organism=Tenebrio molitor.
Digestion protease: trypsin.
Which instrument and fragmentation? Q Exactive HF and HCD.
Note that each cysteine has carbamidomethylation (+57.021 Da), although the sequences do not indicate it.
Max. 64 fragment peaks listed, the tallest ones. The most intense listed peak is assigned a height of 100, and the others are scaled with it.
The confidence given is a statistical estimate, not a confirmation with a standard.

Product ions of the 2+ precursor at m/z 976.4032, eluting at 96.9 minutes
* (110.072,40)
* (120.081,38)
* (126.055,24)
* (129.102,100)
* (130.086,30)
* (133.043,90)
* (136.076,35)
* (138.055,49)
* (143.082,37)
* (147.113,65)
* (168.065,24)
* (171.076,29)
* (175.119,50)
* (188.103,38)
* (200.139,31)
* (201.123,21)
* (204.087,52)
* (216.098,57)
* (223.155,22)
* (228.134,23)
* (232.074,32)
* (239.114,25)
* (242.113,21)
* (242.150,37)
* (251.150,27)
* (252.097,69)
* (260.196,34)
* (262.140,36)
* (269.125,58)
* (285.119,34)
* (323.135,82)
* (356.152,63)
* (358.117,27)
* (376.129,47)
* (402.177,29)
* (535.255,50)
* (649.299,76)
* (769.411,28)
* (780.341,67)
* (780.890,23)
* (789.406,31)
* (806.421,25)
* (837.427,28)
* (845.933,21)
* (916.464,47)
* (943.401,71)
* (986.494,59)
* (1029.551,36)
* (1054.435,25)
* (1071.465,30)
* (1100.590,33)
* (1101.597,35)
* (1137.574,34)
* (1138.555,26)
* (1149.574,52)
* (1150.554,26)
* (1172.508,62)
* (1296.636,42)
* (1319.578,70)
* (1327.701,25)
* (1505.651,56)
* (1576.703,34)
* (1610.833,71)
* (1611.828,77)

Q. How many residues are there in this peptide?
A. The peptide is 16 residues long.

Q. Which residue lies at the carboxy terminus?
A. Lysine, i.e. K.

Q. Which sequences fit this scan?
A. NTCAGEFTQYMNCLDK - 99%

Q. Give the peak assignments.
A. 120.081 is imm. F; 129.102 is y1-H2O; 130.086 is y1-NH3; 133.043 is imm. C(cam); 136.076 is imm. Y; 147.113 is y1; 188.103 is a2; 216.098 is b2; 262.140 is y2; 358.117 is b3-H2O; 376.129 is b3; 535.255 is y4; 649.299 is y5; 780.341 is y6; 943.401 is y7; 1054.435 is y8-NH3; 1071.465 is y8; 1172.508 is y9; 1319.578 is y10; 1505.651 is y12